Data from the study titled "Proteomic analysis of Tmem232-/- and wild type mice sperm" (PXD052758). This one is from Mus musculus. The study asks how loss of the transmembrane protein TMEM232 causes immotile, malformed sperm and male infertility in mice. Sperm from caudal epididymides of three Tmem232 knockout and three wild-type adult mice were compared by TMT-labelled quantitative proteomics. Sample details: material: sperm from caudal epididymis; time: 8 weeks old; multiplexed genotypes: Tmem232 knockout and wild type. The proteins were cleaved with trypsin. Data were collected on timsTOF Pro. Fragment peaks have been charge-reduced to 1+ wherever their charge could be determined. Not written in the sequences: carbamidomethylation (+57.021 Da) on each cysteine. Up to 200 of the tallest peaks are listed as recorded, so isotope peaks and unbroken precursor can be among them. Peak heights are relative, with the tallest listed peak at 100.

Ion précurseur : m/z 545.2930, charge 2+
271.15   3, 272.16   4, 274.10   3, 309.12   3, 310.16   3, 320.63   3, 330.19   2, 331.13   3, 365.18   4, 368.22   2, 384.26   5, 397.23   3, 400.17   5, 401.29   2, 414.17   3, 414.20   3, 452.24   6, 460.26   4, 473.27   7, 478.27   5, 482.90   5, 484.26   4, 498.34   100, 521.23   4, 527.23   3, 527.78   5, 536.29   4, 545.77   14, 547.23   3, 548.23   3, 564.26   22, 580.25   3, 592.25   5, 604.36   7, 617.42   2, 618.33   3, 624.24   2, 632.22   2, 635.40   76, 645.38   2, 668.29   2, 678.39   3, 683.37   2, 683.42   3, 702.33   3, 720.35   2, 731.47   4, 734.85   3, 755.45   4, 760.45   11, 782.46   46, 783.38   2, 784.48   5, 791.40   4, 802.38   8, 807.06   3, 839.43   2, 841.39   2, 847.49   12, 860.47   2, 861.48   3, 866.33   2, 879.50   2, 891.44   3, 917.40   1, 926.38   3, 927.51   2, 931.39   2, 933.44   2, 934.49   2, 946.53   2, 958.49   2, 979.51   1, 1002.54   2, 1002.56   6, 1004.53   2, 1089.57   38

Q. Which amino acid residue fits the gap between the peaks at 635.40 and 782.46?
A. The two peaks differ by 147.06; this matches phenylalanine (F), residue mass 147.07.

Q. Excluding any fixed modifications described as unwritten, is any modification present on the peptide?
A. No reportable modification.

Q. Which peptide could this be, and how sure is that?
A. SGYFHPLLR - 99%

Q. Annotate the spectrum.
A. 401.29 (y3); 498.34 (y4); 635.40 (y5); 782.46 (y6); 473.27 (y7++); 1002.56 (y8); 592.25 (b5); 802.38 (b7); 384.26 (y3-NH3); 564.26 (a5); 536.29 (precursor-H2O++)

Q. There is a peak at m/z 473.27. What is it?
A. You are looking at y7++ at m/z 473.27, which corresponds to the last 7 residues (YFHPLLR), charge 2+.